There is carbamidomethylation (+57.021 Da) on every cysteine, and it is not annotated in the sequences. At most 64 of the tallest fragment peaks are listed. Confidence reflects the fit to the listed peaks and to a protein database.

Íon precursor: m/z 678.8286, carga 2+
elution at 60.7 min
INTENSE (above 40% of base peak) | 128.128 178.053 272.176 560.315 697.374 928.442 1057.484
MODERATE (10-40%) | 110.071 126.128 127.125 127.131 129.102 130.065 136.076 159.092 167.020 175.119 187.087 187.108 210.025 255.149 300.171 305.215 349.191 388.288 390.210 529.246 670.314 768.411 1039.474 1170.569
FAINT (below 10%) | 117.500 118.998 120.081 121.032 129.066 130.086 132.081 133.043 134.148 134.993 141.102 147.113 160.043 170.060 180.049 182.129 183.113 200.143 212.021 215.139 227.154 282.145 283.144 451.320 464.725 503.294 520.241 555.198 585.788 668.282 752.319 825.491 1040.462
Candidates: {"WIECAHGIGGTR": "very high, 99%"}
Modifications: only the fixed ones | Elemental formula: C58H89N19O17S | Monoisotopic mass: 1355.6405 Da | Precursor mass error: +1.6 ppm | Intensity explained: 55% | Backbone bonds with an ion: 9 of 11 | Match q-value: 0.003
Peak annotations:
110.071	immonium H
133.043	immonium C(cam)
159.092	immonium W
175.119	y1
272.176	a2
300.171	b2
349.191	y7++
390.210	y4
464.725	y9++
503.294	y5
520.241	y10-H2O++
529.246	y10++
560.315	y6
585.788	y11++
670.314	p-NH3++
697.374	y7
768.411	y8
928.442	y9
1039.474	y10-H2O
1040.462	y10-NH3
1057.484	y10
1170.569	y11

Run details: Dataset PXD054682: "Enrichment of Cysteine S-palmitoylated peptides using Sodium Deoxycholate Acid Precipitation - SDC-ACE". Species listed for the study: Acyrthosiphon pisum and Mus musculus. Sample conditions: material: tissue membrane protein fraction (pooled TMT mix of six tissues); tmt channels: kidney, heart, brain, liver, brown adipose tissue, white adipose tissue (2 replicates each), tissue mixture; extract: SDC-ACE enriched de-palmitoylated peptides; method: TMTpro labelling, high pH RP fractionation, Orbitrap Exploris 480, HCD; fraction: high pH fraction 01. For digestion, trypsin was used. The peptide ions were fragmented by HCD.